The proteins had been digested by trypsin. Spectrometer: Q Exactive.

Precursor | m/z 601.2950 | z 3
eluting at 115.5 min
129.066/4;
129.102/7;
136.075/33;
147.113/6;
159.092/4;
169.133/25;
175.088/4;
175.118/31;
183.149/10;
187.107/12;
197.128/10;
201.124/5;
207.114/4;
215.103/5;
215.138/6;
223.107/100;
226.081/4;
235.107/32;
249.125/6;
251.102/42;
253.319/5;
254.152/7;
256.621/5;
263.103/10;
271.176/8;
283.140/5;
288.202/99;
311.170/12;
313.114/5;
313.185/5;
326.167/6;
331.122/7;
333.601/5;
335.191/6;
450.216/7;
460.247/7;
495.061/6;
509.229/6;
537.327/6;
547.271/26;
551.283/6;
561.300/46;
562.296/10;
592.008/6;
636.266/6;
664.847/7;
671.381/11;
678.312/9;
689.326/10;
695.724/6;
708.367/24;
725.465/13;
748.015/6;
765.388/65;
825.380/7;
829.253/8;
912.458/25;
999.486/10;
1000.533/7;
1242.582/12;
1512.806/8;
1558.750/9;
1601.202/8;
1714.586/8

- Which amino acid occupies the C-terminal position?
  Arginine, R.

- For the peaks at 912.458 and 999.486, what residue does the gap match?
  That is a gap of 87.028, so it matches serine (S) (residue mass 87.032).

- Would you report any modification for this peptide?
  Negative.

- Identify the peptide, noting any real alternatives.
  1. SYLPVNESFGFTGDLR: 99%

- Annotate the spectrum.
  136.075  imm Y
169.133  PV-CO internal
175.118  y1
197.128  PV internal
207.114  SF-CO internal
223.107  a2
235.107  SF internal
249.125  FT internal
251.102  b2
271.176  y2-NH3
288.202  y2
311.170  PVN internal
313.114  NES-H2O internal
331.122  NES internal
460.247  y4
561.300  y5
708.367  y6
765.388  y7
912.458  y8
999.486  y9
1242.582  y11

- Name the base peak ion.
  Ion a2 is the peak at m/z 223.107: the first 2 residues (SY), charge 1+, minus CO.

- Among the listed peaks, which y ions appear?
  y1, y2, y4, y5, y6, y7, y8, y9 and y11.

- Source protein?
  EEF2 (MEDL_35981, A0A8S3SN06), residues 160 to 175.

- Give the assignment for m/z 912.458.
  m/z: 912.458 | Ion: y8 | Description: the last 8 residues (FGFTGDLR), charge 1+